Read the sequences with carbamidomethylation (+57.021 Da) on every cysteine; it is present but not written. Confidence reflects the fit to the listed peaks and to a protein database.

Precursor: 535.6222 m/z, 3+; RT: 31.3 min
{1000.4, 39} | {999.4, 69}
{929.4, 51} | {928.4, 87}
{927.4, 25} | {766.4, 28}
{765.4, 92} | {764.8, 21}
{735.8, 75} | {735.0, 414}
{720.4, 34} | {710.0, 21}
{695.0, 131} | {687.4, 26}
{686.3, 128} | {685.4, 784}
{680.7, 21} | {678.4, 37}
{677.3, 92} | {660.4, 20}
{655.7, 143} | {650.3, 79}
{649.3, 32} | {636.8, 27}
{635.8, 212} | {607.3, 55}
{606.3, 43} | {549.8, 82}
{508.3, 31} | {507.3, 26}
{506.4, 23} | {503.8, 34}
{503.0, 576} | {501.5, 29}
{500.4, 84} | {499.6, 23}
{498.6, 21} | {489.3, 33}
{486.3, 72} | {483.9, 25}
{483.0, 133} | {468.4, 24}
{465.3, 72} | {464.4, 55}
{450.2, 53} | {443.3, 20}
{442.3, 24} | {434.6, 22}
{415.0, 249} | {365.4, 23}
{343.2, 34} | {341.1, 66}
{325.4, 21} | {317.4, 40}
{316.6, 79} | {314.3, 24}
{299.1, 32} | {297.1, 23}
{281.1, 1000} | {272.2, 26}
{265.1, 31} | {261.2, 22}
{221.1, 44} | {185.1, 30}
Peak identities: 185.1 = y1 +R[+10.0083], 450.2 = y3 +K[+8.0142]E, 650.3 = y5 +EA, 765.4 = y6 +D, 928.4 = y7 +Y, 999.4 = y8 +A, 500.4 = y8 2+, 549.8 = y9 2+ +V, 607.3 = y10 2+ +D, 635.8 = y11 2+ +G, 685.4 = y12 2+ +V, 735.0 = y13 2+ +V, 507.3 = b5, 606.3 = b6 +V, 297.1 = y2-NH3, 677.3 = b7 or y12-NH3 2+, 766.4 = y6 iso1, 929.4 = y7 iso1, 1000.4 = y8 iso1
Suggested sequence: K[+8.0142]VVGDVAYDEAK[+8.0142]ER[+10.0083]
Assignment confidence: almost certain, 99%
Elemental formula: C50[13C]18H111N11[15N]8O24; Precursor error: +2.0 ppm; Backbone bonds with an ion: 11 of 13; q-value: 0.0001

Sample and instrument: Sample source (organism): Homo sapiens. SILAC-labelled (light/medium/heavy) RPE-1 cells lysed in NP40 buffer; GFP nanotrap immunoisolation; pooled beads eluted in LDS buffer; SDS-PAGE separation; LC-MS/MS on LTQ Orbitrap Velos. Conditions of this sample: strain: RPE-1; material: cell lysate; extract: GFP nanotrap immunoprecipitation; silac channels: GFP (light), GFP-SNX3 (medium), GFP-SNX12 (heavy). The digest was prepared with trypsin. Peptides were fragmented with CID and the spectra were recorded on LTQ Orbitrap Velos. The fragment scans are low resolution (about ±0.5 m/z).